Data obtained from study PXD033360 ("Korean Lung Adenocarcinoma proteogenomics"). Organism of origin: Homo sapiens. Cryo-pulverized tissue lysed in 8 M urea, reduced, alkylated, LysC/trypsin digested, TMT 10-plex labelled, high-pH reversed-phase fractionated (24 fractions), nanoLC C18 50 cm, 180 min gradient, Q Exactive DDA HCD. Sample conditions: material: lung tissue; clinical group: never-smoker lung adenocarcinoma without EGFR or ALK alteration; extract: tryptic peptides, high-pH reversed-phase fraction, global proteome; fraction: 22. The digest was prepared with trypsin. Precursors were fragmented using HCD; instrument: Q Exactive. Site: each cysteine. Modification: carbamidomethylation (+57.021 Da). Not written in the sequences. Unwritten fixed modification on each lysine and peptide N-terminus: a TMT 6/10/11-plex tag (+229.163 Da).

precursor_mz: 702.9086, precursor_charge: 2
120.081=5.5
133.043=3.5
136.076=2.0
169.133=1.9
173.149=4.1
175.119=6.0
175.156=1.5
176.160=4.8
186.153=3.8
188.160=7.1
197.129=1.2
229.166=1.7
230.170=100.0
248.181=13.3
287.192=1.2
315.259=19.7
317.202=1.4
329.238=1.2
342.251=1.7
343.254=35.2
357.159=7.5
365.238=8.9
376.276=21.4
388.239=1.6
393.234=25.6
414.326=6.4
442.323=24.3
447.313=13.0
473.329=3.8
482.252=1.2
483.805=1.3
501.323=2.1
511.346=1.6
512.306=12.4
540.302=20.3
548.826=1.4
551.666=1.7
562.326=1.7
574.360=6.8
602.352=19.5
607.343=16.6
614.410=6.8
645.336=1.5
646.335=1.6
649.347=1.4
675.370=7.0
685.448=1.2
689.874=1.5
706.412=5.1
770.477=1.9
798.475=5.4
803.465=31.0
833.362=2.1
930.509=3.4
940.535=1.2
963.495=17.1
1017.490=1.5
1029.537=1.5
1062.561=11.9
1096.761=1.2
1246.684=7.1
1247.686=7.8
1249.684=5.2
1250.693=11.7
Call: LVCPVCAK - secure, 99%
Molecular formula: C56[13C]8H111N13[15N]2O15S2
Calculated monoisotopic mass: 1403.8035 Da
Precursor error: -0.6 ppm
Share of listed intensity explained: 64%
Source protein: Ubiquitin carboxyl-terminal hydrolase 19 (USP19, O94966)
Position in protein: 654-661
Residues whose order the peaks leave open: none
Fragment ions:
120.081=5.5 (none)
133.043=3.5 (imm. C(cam))
136.076=2.0 (none)
169.133=1.9 (int(PV-CO))
173.149=4.1 (none)
175.119=6.0 (none)
175.156=1.5 (none)
176.160=4.8 (none)
186.153=3.8 (none)
188.160=7.1 (none)
197.129=1.2 (int(PV))
229.166=1.7 (none)
230.170=100.0 (tag ion)
248.181=13.3 (none)
287.192=1.2 (none)
315.259=19.7 (a(1))
317.202=1.4 (none)
329.238=1.2 (none)
342.251=1.7 (none)
343.254=35.2 (b(1))
357.159=7.5 (int(VCP))
365.238=8.9 (none)
376.276=21.4 (y(1))
388.239=1.6 (none)
393.234=25.6 (none)
414.326=6.4 (a(2))
442.323=24.3 (b(2))
447.313=13.0 (y(2))
473.329=3.8 (none)
482.252=1.2 (y(6) 2+)
483.805=1.3 (none)
501.323=2.1 (none)
511.346=1.6 (none)
512.306=12.4 (none)
540.302=20.3 (none)
548.826=1.4 (none)
551.666=1.7 (none)
562.326=1.7 (none)
574.360=6.8 (a(3))
602.352=19.5 (b(3))
607.343=16.6 (y(3))
614.410=6.8 (none)
645.336=1.5 (none)
646.335=1.6 (none)
649.347=1.4 (none)
675.370=7.0 (none)
685.448=1.2 (none)
689.874=1.5 (none)
706.412=5.1 (y(4))
770.477=1.9 (a(5))
798.475=5.4 (b(5))
803.465=31.0 (y(5))
833.362=2.1 (none)
930.509=3.4 (none)
940.535=1.2 (none)
963.495=17.1 (y(6))
1017.490=1.5 (none)
1029.537=1.5 (b(7))
1062.561=11.9 (y(7))
1096.761=1.2 (none)
1246.684=7.1 (none)
1247.686=7.8 (none)
1249.684=5.2 (none)
1250.693=11.7 (none)